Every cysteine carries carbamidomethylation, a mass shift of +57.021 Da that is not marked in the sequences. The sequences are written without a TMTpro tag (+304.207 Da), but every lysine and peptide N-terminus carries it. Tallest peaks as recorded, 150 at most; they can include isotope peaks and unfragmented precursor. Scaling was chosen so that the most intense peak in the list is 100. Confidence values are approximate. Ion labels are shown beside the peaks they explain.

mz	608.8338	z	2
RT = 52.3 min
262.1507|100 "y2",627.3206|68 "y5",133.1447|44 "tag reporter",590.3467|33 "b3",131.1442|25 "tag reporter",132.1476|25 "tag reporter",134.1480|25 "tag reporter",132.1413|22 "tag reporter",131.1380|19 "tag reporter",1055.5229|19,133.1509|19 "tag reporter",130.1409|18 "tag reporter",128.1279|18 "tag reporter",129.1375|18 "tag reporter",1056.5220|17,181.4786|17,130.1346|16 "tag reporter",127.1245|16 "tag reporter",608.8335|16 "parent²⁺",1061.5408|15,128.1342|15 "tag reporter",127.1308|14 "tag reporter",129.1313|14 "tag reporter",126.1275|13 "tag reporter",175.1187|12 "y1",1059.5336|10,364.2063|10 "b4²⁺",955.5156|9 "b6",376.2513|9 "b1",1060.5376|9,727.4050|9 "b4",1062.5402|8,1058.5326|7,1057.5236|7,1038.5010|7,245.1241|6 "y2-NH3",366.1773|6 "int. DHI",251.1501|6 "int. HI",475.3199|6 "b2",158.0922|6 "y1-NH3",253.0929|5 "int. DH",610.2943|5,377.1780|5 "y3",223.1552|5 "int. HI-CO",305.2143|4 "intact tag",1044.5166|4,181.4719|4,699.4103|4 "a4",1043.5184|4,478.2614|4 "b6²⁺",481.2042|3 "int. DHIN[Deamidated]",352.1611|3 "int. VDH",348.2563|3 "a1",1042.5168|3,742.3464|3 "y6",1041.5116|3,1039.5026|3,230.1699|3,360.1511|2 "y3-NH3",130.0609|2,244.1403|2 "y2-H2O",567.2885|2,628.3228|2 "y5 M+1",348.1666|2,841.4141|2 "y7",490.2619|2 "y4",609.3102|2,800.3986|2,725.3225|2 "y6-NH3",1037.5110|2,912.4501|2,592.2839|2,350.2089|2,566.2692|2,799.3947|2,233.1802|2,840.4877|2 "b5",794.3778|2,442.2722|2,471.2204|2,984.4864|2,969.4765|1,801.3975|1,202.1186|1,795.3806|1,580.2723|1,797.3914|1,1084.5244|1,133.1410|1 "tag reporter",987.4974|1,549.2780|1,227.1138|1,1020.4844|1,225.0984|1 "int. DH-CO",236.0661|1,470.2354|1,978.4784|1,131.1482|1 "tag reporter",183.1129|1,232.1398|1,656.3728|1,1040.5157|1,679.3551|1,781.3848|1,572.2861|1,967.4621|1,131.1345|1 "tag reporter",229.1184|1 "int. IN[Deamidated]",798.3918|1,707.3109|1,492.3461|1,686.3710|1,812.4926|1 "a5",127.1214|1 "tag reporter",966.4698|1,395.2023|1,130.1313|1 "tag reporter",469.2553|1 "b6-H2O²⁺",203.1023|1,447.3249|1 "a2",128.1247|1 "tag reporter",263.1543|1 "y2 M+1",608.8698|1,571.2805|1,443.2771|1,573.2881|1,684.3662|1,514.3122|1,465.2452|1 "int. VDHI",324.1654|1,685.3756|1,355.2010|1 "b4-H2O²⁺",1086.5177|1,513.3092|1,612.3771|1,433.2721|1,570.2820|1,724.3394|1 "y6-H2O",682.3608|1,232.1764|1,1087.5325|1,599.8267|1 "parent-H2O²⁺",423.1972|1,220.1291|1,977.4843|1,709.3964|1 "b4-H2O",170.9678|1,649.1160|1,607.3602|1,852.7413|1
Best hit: AVDHIN[Deamidated]SR (confident, 99%)
PTMs: deamidation on N6 | Molecular formula: C45[13C]7H86N14[15N]2O17 | Monoisotopic mass: 1215.6532 Da | Share of listed intensity explained: 75% | Backbone bonds with an ion: 7 of 7 | Protein match: Gamma-enolase (Eno2, P17183) | Protein positions: 65-72 | Organism: Mus musculus | Precursor neutral mass: 1215.653 Da

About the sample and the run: Organisms in this study: Homo sapiens and Mus musculus. Sample details: run type: fraction series; material: hippocampus; tmt channels: wild type and Crbn knockout mice (4 each); fraction: 10. Digestion protease: trypsin. Fragmentation was carried out by HCD, with Orbitrap Eclipse as the instrument.